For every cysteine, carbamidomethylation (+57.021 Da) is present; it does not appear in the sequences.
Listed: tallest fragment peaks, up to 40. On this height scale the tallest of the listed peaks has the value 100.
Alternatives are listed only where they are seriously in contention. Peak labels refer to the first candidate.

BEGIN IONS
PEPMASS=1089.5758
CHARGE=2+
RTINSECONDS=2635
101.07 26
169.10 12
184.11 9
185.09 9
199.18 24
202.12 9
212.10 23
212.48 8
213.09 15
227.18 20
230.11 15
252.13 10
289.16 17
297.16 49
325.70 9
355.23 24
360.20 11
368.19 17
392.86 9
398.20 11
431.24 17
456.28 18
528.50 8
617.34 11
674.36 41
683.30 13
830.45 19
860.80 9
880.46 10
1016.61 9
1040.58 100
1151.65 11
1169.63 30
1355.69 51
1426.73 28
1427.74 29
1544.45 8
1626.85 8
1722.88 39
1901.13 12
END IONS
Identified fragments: y3 +GGR at 289.16 | y4 +A at 360.20 | y5 +A at 431.24 | y7 +SV at 617.34 | y8 +G at 674.36 | y10 +GV at 830.45 | y12 +PL at 1040.58 | y13 +E at 1169.63 | y15 +GE at 1355.69 | y16 +A at 1426.73 | y19 +PAQ at 1722.88 | b2 +LL at 227.18 | b3 +Q at 355.23 | b4 +T at 456.28 | a2 at 199.18 | internal PA at 169.10 | internal QT-CO at 202.12 | internal QT-H2O at 212.10 | internal QT at 230.11 | internal PAQ at 297.16 | internal PAQA at 368.19 | internal QTPA at 398.20 | Q immonium at 101.07 | y16 M+1 at 1427.74
Candidate: LLQTPAQAGEEPLGVGSVAAGGR [very high, 99%]
PTMs: none; Elemental formula: C93H156N28O32; Calculated monoisotopic mass: 2177.1440 Da; Intensity explained: 80%; Bonds covered: 13 of 22; Taxon: Homo sapiens; Observed mass: 2177.137 Da; Residues whose order the peaks leave open: P5-Q7, G9-E10, P12-L13, G14-V15, S17-V18, G21-R23

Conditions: In terms of species, the sample is from Homo sapiens. Fragment ions were generated by HCD.